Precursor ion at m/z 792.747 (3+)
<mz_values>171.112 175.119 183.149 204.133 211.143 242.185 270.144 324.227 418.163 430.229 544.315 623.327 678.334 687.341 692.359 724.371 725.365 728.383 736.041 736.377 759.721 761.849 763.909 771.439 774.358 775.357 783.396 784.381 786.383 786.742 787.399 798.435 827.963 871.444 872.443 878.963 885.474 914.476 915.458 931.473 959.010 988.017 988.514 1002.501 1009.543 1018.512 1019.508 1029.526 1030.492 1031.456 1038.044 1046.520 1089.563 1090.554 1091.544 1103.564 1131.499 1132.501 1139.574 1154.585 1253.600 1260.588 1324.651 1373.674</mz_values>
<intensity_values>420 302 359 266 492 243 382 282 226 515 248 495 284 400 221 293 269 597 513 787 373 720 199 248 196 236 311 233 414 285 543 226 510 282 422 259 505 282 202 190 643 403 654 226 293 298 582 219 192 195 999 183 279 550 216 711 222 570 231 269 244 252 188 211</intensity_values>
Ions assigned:
175.119,y_1+ +R
544.315,y_5+
771.439,y_8+ +GAV
931.473,y_9+ +C(+57.02)
1002.501,y_10+ +A
763.909,y_15++
827.963,y_16++ +K
885.474,y_17++ +D
959.010,y_18++ +F
1009.543,y_19++ +T
1038.044,y_20++ +G
1103.564,y_21++ +M
736.041,y_21+++
759.721,y_22+++ +A
171.112,b_2+ +VA
1029.526,y_20-NH3++
1089.563,b_10-H2O+
786.742,p-H2O+++
736.377,y_21+++ M+1
Call: VAMGTFDKTRPAVAC(+57.02)GAVGLAQR (confidence 99%)
Elemental formula: C101H170N32O30S2
Calculated monoisotopic mass: 2375.2202 Da
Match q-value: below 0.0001
From protein: Medium-chain specific acyl-CoA dehydrogenase, mitochondrial (100114108, A0A7M7QWU1)
Species: Nasonia vitripennis
Precursor neutral mass: 2375.219 Da
Residues whose order the peaks leave open: T9-V13, G16-V18, G19-Q22

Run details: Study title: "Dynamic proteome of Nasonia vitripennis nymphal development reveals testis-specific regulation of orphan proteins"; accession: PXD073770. Species sampled: Nasonia vitripennis. The digest was prepared with trypsin. The instrument was Q Exactive HF.